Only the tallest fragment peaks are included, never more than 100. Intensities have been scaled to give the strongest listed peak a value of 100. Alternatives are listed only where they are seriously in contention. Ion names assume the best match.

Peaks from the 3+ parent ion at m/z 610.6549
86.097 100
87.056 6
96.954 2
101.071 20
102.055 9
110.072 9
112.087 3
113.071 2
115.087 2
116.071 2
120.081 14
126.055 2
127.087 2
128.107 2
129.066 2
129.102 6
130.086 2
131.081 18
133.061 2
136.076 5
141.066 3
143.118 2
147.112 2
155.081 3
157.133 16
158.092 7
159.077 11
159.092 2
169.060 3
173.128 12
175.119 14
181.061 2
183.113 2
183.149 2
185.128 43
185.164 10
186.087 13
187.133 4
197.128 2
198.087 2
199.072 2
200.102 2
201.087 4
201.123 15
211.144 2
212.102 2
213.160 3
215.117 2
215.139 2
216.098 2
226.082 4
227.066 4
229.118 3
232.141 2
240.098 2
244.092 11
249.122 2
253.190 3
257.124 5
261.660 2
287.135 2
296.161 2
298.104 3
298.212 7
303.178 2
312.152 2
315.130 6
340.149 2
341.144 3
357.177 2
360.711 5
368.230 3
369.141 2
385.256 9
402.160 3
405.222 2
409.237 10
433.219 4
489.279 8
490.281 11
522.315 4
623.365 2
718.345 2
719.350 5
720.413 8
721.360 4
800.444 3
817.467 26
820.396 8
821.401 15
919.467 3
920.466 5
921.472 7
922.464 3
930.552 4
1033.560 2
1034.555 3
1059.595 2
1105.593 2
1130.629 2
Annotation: 175.119 y1, 385.256 y3, 522.315 y4, 261.660 y4²⁺, 623.365 y5, 720.413 y6, 360.711 y6²⁺, 817.467 y7, 409.237 y7²⁺, 930.552 y8, 1059.595 y9, 1130.629 y10, 159.077 b2, 287.135 b3, 402.160 b4, 158.092 y1-NH3, 368.230 y3-NH3, 303.178 y5-H2O²⁺, 800.444 y7-NH3, 141.066 b2-H2O, 131.081 a2, 257.124 int(ANA), 296.161 int(PPT), 315.130 int(AQD), 357.177 int(QDI), 433.219 int(PPTH), 86.097 imm. L/I, 87.056 imm. N, 101.071 imm. Q, 102.055 imm. E, 110.072 imm. H, 112.087 imm. R-NH3
Rank 1: SAQDIANAELPPTHPIR
Posterior probability: 0.99
Modified residues: none
Chemical formula: C79H128N24O26
Calculated mass: 1828.9432 Da
Explained intensity: 48%
Backbone bonds with an ion: 12 of 16
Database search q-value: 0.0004
Measured neutral mass: 1828.943 Da
Stretches of unproven order: S1-A2, I5-N7, P15-I16

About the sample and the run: The proteins had been digested by trypsin. Peptide fragmentation: HCD.